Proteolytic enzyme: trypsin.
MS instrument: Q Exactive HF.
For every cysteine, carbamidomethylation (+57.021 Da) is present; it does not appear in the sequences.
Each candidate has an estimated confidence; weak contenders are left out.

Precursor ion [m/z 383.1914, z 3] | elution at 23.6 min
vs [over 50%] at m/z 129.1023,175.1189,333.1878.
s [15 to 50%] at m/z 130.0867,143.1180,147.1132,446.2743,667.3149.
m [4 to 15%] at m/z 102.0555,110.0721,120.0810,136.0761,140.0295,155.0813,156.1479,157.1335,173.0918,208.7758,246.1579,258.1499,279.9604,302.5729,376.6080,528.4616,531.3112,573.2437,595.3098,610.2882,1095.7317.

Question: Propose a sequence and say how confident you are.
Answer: KEAEDELSAR [high]

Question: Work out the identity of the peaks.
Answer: immonium E (102.06), y1 (175.12), y2 (246.16), b2 (258.15), y3 (333.19), y4 (446.27), b5 (573.24)

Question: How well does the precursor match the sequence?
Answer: Calculated m/z: 383.1912; error: +0.6 ppm.

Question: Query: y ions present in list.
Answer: y1, y2, y3 and y4.